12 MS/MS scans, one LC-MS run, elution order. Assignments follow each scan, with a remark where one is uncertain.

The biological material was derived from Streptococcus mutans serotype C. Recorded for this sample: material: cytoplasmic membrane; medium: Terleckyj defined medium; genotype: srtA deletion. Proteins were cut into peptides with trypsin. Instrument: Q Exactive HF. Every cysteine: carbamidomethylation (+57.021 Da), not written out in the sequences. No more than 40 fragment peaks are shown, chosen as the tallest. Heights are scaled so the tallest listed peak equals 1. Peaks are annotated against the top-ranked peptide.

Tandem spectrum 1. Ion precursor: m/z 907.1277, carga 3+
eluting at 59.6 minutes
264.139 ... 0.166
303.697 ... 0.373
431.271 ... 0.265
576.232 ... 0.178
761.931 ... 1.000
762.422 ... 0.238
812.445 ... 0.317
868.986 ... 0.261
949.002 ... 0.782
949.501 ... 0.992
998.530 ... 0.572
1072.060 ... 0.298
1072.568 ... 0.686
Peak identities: y3 = 431.271, y15²⁺ = 761.931, y16²⁺ = 812.445, y17²⁺ = 868.986, y18²⁺ = 949.002, y19²⁺ = 998.530, y20²⁺ = 1072.060, b6 = 576.232, y18²⁺ isotope = 949.501, y20²⁺ isotope = 1072.568
Suggested sequence: SATSNDFVCLTPGIRPAGSAIGDQKR at M+1
Conf.: probable

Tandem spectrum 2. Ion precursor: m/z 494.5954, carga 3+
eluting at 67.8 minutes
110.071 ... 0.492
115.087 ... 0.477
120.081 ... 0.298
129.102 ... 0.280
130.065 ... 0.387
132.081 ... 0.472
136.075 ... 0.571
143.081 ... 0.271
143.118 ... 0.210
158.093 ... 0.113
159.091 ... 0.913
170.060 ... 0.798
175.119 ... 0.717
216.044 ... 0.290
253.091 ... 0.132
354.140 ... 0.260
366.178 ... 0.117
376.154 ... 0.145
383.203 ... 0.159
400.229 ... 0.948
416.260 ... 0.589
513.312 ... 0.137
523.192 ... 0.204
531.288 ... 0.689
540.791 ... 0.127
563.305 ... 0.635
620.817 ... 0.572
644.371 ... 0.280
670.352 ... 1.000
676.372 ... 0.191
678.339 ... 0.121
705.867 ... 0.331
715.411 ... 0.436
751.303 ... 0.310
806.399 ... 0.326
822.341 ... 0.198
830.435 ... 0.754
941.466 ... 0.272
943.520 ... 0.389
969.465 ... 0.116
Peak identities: y1 = 175.119, y3 = 400.229, y4 = 513.312, y5 = 676.372, y10²⁺ = 620.817, y11²⁺ = 670.352, y12²⁺ = 705.867, b2 = 143.081, b7 = 678.339, b8 = 806.399, b9 = 969.465, y1-NH3 = 158.093, y3-NH3 = 383.203, a2 = 115.087, a9 = 941.466, Y immonium = 136.075
Suggested sequence: AAVDLSVQYIPQR with a sodium ion in place of a proton (+21.982 Da) (unlocalised)
Conf.: probable

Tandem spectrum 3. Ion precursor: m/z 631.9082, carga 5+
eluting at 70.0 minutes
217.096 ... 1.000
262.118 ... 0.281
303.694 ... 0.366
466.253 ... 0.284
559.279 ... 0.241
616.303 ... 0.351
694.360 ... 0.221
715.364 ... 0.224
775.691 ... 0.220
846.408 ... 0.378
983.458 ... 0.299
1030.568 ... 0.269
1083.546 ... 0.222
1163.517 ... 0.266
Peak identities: y5 = 559.279, y6 = 616.303, y7 = 715.364, y8 = 846.408, y9 = 983.458, y22³⁺ = 775.691
Suggested sequence: NVIEFNIPHADHGSENQGIVHMVGPETGR at M+1
Conf.: uncertain
Runners-up: NVIEFNIPHADHGSEN(deam)QGIVHMVGPETGR (outside chance)
A deamidated peptide is hard to tell from a heavier isotope of the unmodified one.

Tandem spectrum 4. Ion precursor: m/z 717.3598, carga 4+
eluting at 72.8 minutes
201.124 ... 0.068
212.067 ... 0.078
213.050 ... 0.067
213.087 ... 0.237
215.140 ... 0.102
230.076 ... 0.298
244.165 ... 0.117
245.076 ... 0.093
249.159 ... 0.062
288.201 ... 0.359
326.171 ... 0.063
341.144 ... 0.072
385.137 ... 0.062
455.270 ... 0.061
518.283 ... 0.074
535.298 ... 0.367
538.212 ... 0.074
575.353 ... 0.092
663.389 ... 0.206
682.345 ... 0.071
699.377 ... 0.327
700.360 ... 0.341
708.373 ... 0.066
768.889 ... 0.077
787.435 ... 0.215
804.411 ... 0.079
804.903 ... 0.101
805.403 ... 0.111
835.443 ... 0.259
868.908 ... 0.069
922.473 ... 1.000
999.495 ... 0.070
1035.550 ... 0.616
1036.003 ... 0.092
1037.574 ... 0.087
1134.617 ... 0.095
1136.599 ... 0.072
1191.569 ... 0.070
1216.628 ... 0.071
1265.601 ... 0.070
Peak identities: y5 = 535.298, y6 = 663.389, y8 = 835.443, y9 = 922.473, y10 = 1035.550, y10²⁺ = 518.283, y11 = 1134.617, y15²⁺ = 768.889, y16²⁺ = 804.411, b2 = 230.076, b2-H2O = 212.067, b2-NH3 = 213.050, b5-NH3 = 538.212, b9-NH3 = 999.495, b20-NH3²⁺ = 1036.003, int(LS) = 201.124, int(PD) = 213.087, int(DE) = 245.076, int(PDI) = 326.171
Suggested sequence: DNPDIKIYGLEADESAVLSGDKPGPHK at M+1
Conf.: probable

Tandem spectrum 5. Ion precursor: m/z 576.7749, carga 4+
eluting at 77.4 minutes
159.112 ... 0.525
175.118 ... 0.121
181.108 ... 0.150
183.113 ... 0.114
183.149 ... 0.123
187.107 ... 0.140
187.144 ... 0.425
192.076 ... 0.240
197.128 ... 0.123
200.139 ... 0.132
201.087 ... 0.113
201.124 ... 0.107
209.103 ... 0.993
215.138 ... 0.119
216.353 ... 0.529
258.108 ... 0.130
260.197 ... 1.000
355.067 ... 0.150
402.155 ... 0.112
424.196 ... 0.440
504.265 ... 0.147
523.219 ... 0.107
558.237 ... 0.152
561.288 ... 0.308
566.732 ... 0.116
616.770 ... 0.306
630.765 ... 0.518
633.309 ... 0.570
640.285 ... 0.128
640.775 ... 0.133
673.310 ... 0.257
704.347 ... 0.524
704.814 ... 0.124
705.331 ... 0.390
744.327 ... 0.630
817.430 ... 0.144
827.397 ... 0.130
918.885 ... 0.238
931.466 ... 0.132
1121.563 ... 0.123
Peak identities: y2 = 260.197, y4 = 504.265, y5 = 633.309, y6 = 704.347, y7 = 817.430, y8 = 931.466, y14²⁺ = 827.397, b2 = 209.103, b4 = 424.196, b9²⁺ = 523.219, b10²⁺ = 566.732, b11²⁺ = 630.765, b13²⁺ = 744.327, y12-H2O²⁺ = 704.814, a2 = 181.108, int(AE) = 201.087
Suggested sequence: AHSQINNIESQLNLAEEDIK + a calcium ion in place of two protons (+37.947 Da) (site open)
Conf.: probable

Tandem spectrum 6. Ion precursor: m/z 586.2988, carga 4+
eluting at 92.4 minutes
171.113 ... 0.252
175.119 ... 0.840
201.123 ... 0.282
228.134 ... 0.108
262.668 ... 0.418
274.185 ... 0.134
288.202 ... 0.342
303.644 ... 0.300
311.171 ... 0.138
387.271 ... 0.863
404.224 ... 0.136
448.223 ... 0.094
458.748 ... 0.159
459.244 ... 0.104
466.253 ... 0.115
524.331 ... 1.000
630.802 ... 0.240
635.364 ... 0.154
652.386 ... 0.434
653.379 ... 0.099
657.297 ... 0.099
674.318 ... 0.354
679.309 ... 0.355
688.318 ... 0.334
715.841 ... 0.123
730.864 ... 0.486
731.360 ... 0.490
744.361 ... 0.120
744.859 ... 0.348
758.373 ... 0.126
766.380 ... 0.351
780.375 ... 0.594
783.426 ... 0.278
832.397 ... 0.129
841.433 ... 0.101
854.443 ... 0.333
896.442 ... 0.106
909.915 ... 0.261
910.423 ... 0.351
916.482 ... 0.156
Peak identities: y1 = 175.119, y2 = 288.202, y3 = 387.271, y4 = 524.331, y4²⁺ = 262.668, y5 = 652.386, y6 = 783.426, b14²⁺ = 688.318, b15²⁺ = 744.859, b16²⁺ = 780.375, y5-NH3 = 635.364, b14-H2O²⁺ = 679.309, int(GL) = 171.113, int(IS) = 201.123
Suggested sequence: TGGEFGLPHGLAISIAMQHVIR, carrying a calcium ion in place of two protons (+37.947 Da) at an undetermined site
Conf.: uncertain

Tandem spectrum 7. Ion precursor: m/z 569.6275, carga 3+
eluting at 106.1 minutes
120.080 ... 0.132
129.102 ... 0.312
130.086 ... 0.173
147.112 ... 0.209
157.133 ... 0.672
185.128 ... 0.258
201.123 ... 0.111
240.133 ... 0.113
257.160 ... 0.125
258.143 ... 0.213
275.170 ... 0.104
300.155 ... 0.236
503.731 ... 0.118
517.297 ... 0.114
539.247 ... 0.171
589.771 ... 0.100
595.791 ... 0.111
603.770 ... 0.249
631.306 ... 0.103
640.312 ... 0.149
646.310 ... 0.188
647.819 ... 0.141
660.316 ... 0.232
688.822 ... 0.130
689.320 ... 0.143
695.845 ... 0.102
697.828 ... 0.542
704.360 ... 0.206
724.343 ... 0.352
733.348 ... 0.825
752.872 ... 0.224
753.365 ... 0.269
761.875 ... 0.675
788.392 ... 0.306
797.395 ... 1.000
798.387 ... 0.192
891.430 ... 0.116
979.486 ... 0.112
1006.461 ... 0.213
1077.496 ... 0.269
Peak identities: y1 = 147.112, y2 = 275.170, y4 = 517.297, y11²⁺ = 647.819, y12²⁺ = 704.360, y13²⁺ = 761.875, y14²⁺ = 797.395, b2 = 185.128, b3 = 300.155, y1-H2O = 129.102, y1-NH3 = 130.086, y2-H2O = 257.160, y2-NH3 = 258.143, y12-NH3²⁺ = 695.845, y13-H2O²⁺ = 752.872, y13-NH3²⁺ = 753.365, y14-H2O²⁺ = 788.392, a2 = 157.133
Suggested sequence: LADIIMVLAPDEIQK, carrying a calcium ion in place of two protons (+37.947 Da) at an undetermined site
Conf.: probable

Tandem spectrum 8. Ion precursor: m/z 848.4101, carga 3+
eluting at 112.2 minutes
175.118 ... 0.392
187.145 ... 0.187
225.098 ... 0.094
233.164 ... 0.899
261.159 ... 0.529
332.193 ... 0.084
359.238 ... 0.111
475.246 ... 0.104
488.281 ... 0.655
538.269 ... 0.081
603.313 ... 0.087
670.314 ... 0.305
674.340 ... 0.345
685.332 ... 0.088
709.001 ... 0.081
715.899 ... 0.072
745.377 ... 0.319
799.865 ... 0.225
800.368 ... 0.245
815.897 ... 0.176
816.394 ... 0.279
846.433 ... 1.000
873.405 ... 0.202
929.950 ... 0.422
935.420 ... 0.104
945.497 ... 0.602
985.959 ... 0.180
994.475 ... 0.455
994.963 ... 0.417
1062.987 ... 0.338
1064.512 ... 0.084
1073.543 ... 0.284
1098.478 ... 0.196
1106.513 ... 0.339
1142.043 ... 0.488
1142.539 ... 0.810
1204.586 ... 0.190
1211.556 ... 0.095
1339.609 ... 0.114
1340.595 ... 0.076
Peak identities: y1 = 175.118, y3 = 359.238, y4 = 488.281, y5 = 603.313, y6 = 674.340, y7 = 745.377, y8 = 846.433, y9 = 945.497, y10 = 1073.543, y11 = 1204.586, y15²⁺ = 873.405, y16²⁺ = 929.950, y17²⁺ = 994.475, y18²⁺ = 1062.987, y19²⁺ = 1106.513, y20²⁺ = 1142.043, b2 = 261.159, b3 = 332.193, b6 = 685.332, b8 = 935.420, b9 = 1098.478, b10 = 1211.556, b11 = 1339.609, b11²⁺ = 670.314, b13²⁺ = 799.865, y17-NH3²⁺ = 985.959, b5-H2O = 538.269, a2 = 233.164, int(SH) = 225.098, b13²⁺ isotope = 800.368, y20²⁺ isotope = 1142.539
Suggested sequence: FLASHELDYIQMQVTAADEALR with a sodium ion in place of a proton (+21.982 Da); the site is not settled
Conf.: probable

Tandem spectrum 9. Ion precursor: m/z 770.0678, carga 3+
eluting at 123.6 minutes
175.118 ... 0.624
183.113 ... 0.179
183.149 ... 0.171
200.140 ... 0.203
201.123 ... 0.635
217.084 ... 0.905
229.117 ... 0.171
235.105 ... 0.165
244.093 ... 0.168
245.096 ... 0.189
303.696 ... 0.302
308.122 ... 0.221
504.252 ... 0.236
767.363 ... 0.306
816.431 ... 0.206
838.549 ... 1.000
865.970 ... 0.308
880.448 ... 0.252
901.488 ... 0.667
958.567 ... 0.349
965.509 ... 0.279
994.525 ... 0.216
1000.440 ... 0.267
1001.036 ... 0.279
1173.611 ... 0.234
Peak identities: y1 = 175.118, y7 = 838.549, y14²⁺ = 816.431, y15²⁺ = 865.970, y16²⁺ = 901.488, y17²⁺ = 965.509, y18²⁺ = 1001.036, b3 = 308.122, int(VT-H2O) = 183.113, int(VT) = 201.123, int(YA) = 235.105, int(EN) = 244.093
Suggested sequence: SGYAQAVTAELENNPLIQVIR with a sodium ion in place of a proton (+21.982 Da); the site is not settled
Conf.: uncertain

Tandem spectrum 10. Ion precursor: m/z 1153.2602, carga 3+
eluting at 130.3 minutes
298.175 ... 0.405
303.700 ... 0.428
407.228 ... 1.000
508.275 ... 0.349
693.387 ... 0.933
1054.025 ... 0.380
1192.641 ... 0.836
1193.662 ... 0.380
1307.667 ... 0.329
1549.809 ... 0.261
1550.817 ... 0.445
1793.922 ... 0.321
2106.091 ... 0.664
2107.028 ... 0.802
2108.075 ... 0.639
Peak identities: y3 = 407.228, y4 = 508.275, y6 = 693.387, y11 = 1192.641, y12 = 1307.667, y14 = 1549.809, y20 = 2106.091, b3-H2O = 298.175, y14 isotope = 1550.817
Suggested sequence: TTLFNLLTGVYEPSEGSVELDGTLLN(deam)GKTPYK
Conf.: uncertain

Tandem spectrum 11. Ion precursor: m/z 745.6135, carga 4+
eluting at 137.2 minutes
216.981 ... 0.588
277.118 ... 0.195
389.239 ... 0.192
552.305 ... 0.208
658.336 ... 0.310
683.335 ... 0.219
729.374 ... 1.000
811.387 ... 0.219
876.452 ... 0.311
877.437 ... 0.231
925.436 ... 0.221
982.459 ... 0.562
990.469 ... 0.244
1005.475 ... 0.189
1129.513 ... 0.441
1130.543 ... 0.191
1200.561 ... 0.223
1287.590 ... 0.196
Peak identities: y3 = 389.239, y4 = 552.305, y5 = 683.335, y7 = 811.387, y8 = 925.436, y9 = 982.459, y10 = 1129.513, y11 = 1200.561, y12 = 1287.590, b6 = 658.336, b7 = 729.374, b8 = 876.452, b9 = 1005.475, b19-NH3²⁺ = 990.469, int(FE) = 277.118
Suggested sequence: KEDLTAAFESASQEALSAFGNGAMYLEK at M+1
Conf.: probable

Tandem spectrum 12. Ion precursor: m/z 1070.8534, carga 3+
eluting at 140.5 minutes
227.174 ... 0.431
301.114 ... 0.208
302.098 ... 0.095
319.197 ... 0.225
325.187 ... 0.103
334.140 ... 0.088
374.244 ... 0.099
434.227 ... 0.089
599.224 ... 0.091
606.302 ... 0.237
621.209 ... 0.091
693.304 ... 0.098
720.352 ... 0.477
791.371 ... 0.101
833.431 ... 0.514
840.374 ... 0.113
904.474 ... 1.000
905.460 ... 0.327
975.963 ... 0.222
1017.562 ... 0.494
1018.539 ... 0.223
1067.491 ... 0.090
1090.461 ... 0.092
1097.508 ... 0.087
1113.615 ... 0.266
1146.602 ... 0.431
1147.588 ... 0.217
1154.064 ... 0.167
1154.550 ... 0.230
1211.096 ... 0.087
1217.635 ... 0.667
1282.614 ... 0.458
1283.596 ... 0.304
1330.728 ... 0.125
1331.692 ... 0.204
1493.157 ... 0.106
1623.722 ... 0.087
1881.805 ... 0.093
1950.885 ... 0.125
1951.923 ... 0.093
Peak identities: y3 = 319.197, y4 = 434.227, y6 = 606.302, y8 = 833.431, y10 = 1017.562, y11 = 1146.602, y12 = 1217.635, y13 = 1330.728, y18²⁺ = 975.963, y21²⁺ = 1154.064, b2 = 227.174, b3 = 374.244, b6 = 720.352, b7 = 791.371, b8 = 904.474, b14 = 1623.722, int(FAD) = 334.140, int(PD(na)EQE) = 621.209
Suggested sequence: LIFADCAINIEPDEQELAEIAINTADTAK plus a sodium ion in place of a proton (+21.982 Da), site not determined
Conf.: probable